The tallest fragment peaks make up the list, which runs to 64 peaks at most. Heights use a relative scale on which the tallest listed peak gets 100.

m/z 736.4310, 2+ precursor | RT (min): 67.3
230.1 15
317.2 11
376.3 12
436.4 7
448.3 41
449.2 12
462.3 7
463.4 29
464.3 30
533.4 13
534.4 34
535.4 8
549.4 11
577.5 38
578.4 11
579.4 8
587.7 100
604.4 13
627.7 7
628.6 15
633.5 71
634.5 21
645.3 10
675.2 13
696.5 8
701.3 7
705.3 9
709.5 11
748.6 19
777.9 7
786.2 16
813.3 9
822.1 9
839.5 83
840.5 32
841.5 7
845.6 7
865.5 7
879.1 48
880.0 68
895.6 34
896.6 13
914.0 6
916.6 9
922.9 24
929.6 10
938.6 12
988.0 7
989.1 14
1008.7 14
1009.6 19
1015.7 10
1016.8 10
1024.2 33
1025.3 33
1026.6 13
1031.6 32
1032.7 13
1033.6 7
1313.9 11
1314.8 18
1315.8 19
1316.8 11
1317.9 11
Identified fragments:
317.2  b1 or y4++
376.3  y1
436.4  a2
448.3  y6++
463.4  y2
464.3  b2
534.4  y3
535.4  y3 iso1
549.4  a3
577.5  b3
633.5  y4
634.5  y4 iso1
696.5  a4
748.6  y5
839.5  b5
840.5  b5 iso1
895.6  y6
896.6  y6 iso1
938.6  b6
1008.7  y7
1009.6  b7
Sequence: (tmt)-SFLFDVASK(tmt)
Match confidence: confident
Calculated mass: 1470.8488 Da
Precursor error: -0.9 ppm
Bonds covered: 7 of 8
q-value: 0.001
Species: Pelagomonas calceolata
Neutral mass: 1470.847 Da
Order taken from the database: S1-F2

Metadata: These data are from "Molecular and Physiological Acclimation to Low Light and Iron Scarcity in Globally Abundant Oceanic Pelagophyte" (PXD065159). Sample: Pelagomonas calceolata. The sample: strain: CCMP1756; material: cells; medium: Aquil synthetic seawater; mixed conditions: iron replete, deplete and resupply at high and low light, day and night, plus pooled reference; fraction: 10. Enzyme: trypsin. Tandem mass spectra were obtained on LTQ Orbitrap Velos by means of CID fragmentation. Expect fragment mass errors of up to 0.5 m/z.